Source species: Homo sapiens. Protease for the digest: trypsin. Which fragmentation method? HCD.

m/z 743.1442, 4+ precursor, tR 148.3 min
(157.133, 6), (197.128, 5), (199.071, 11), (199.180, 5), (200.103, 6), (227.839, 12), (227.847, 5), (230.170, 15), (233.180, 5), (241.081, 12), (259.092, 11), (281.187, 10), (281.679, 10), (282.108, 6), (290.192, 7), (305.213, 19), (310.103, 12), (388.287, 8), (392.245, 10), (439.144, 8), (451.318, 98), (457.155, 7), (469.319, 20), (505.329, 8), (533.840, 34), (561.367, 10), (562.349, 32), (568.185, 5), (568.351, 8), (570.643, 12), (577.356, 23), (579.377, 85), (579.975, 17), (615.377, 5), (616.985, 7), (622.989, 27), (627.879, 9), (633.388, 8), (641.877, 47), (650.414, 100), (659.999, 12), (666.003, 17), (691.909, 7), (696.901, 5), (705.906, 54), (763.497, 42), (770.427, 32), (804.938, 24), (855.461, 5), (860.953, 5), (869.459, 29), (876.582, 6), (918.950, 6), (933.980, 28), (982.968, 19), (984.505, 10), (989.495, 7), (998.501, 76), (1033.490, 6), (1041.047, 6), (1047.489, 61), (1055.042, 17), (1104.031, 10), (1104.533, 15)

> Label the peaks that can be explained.
y1	451.318
y2	579.377
y2^2	290.192
y3	650.414
y4	763.497
y5	876.582
b1	392.245
b2	505.329
b3^2	469.319
b4^2	533.840
b5^2	577.356
b6^2	641.877
b7^2	705.906
b8^2	770.427
b11^2	982.968
b12^2	1047.489
b13^2	1104.031
y2-H2O	561.367
y2-NH3	562.349
y2-NH3^2	281.679
y3-NH3	633.388
b5-H2O^2	568.351
b7-H2O^2	696.901
b9-H3PO4^2	804.938
b10-H3PO4^2	869.459
b11-H3PO4^2	933.980
b12-H3PO4^2	998.501
b13-H3PO4^2	1055.042
int(AQ)	200.103
int(EE-H2O)	241.081
int(EE)	259.092
whole tag	305.213
b13^2 isotope	1104.533

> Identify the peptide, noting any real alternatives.
(tmtpro)-SLK(tmtpro)ESEQES(ph)EEEILAQK(tmtpro)
How sure: 99%

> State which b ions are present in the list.
b1, b2, b3, b4, b5, b6, b7, b8, b11, b12 and b13.

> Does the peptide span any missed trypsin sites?
No cut occurred after K3, so the count is 1.